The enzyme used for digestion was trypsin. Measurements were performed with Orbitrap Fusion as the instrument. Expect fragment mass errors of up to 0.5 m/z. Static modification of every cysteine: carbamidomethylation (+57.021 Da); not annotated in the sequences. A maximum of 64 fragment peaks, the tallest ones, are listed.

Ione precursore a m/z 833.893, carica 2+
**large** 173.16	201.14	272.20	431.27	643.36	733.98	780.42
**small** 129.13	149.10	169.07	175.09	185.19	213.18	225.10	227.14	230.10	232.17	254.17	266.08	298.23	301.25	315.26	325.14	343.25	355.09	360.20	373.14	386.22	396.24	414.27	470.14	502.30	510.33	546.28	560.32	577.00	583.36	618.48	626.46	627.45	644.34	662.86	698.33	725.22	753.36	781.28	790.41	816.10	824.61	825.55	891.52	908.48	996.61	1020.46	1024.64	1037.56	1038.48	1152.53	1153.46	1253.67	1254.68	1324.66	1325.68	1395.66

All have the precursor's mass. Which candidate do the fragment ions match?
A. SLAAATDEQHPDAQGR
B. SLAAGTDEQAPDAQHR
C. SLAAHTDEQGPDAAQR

A
The matched b and y ions number 25 for A, 12 for B and 12 for C.

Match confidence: firm
Annotated peaks: y1 (175.09), y2 (232.17), y3 (360.20), y4 (431.27), y5 (546.28), y6 (643.36), y7 (780.42), y8 (908.48), y9 (1037.56), y10 (1152.53), y10^2+ (577.00), y11 (1253.67), y11^2+ (627.45), y12 (1324.66), y12^2+ (662.86), y13 (1395.66), y13^2+ (698.33), y14^2+ (733.98), y15^2+ (790.41), b2 (201.14), b3 (272.20), b4 (343.25), b5 (414.27), b10 (1024.64), y8-NH3 (891.52), y9-NH3 (1020.46), b3-H2O (254.17), b4-H2O (325.14), b5-H2O (396.24), a2 (173.16), a4 (315.26), a5 (386.22), a10 (996.61), y6 13C (644.34), y7 13C (781.28), y9 13C (1038.48), y10 13C (1153.46), y11 13C (1254.68), y12 13C (1325.68)